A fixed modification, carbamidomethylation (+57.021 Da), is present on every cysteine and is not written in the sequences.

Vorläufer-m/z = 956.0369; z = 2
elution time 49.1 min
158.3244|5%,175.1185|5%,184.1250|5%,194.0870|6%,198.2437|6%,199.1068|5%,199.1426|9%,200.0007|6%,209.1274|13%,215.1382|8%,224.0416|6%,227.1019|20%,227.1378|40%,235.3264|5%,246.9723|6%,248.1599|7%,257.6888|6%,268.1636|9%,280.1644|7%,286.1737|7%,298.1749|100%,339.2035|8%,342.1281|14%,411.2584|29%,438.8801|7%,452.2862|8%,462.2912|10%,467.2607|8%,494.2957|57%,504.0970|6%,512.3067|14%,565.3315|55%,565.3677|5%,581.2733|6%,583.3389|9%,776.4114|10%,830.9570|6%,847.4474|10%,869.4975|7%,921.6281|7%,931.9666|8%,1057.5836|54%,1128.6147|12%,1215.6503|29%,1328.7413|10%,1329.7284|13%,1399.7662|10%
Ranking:
- [Acetyl]-IAALTAISAPIANAETLTK	90%
Calculated mass: 1910.0724 Da
Mass error: -6.9 ppm
Bonds covered: 12 of 18
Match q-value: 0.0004
Organism: Flavobacterium johnsoniae
Assigned peaks: 199.1426: a2, 209.1274: b2-H2O, 215.1382: LT internal, 227.1378: b2, 248.1599: y2, 268.1636: ALT-H2O internal, 280.1644: b3-H2O, 286.1737: ALT internal, 298.1749: b3, 411.2584: b4, 462.2912: y4, 467.2607: PIANA internal, 494.2957: b5-H2O, 512.3067: b5, 565.3315: b6-H2O, 583.3389: b6, 776.4114: y7, 847.4474: y8, 869.4975: y18-H2O²⁺, 1057.5836: y10, 1128.6147: y11, 1215.6503: y12, 1328.7413: y13, 1399.7662: y14

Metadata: The sample analysed here came from Flavobacterium johnsoniae UW101. Experimental condition: strain: UW101; material: soluble fraction; extract: SDS-PAGE gel bands, trypsin digest. Digestion was done with trypsin. Note that the instrument was Orbitrap Fusion Lumos.